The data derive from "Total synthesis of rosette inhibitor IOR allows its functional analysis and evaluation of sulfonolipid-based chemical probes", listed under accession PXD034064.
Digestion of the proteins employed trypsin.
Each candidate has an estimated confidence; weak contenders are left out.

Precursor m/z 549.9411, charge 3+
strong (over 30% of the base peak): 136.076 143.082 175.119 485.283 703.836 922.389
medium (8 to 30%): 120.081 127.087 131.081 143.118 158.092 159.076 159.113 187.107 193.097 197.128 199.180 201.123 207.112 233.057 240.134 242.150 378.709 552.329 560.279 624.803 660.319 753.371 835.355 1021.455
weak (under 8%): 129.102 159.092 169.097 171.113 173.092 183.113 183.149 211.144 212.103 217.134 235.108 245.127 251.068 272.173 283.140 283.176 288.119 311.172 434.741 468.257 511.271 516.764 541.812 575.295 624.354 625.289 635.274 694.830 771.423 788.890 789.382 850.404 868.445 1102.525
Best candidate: AAVSAESFERDPAAAR
Conf.: 99%
PTMs: none | Formula: C69H110N22O25 | Theoretical neutral mass: 1646.8012 Da | Cleavages seen: 10 of 15 | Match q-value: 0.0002 | Measured neutral mass: 1646.801 Da
Fragment ions: Imm-F at 120.081 | internal SA-CO at 131.081 | b2 at 143.082 | internal AV-CO at 143.118 | y1-NH3 at 158.092 | internal SA at 159.076 | internal VS-CO at 159.113 | internal PA at 169.097 | internal AV at 171.113 | y1 at 175.119 | internal VS at 187.107 | internal SF-CO at 207.112 | internal SF at 235.108 | internal PAA at 240.134 | b3 at 242.150 | internal SAE at 288.119 | b4-H2O at 311.172 | y7++ at 378.709 | y5-NH3 at 468.257 | y5 at 485.283 | y9++ at 516.764 | y10++ at 560.279 | y11++ at 624.803 | y12++ at 660.319 | y13-H2O++ at 694.830 | y13++ at 703.836 | y14++ at 753.371 | y15++ at 788.890 | y10-NH3 at 1102.525